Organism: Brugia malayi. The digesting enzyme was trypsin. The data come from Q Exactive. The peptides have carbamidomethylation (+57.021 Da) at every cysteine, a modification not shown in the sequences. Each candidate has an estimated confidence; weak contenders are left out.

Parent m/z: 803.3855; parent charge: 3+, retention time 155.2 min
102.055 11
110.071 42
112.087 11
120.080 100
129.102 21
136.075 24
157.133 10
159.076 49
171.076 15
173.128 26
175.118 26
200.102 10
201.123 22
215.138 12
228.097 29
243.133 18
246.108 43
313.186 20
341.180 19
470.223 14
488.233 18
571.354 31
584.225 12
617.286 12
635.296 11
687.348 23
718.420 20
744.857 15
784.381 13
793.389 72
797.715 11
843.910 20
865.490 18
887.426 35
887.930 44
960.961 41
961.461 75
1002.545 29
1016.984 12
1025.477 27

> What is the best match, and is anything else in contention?
#1 TGSLEFSTPN[Deamidated]GQADHFFPVTVR (98%)

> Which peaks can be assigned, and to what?
mz,ion
102.055,immonium E
110.071,immonium H
112.087,immonium R-NH3
120.080,immonium F
159.076,b2
173.128,internal SL-CO
175.118,y1
200.102,internal QA
201.123,internal SL
215.138,internal LE-CO
228.097,b3-H2O
243.133,internal LE
246.108,b3
341.180,b4-H2O
470.223,b5-H2O
488.233,b5
571.354,y5
584.225,internal PN[Deamidated]GQAD
617.286,b6-H2O
635.296,b6
687.348,y12(2+)
718.420,y6
744.857,y13(2+)
784.381,y14-H2O(2+)
793.389,y14(2+)
797.715,precursor-NH3(3+)
843.910,y15(2+)
865.490,y7
887.426,y16(2+)
887.930,y16(2+) M+1
960.961,y17(2+)
961.461,y17(2+) M+1
1002.545,y8
1025.477,y18(2+)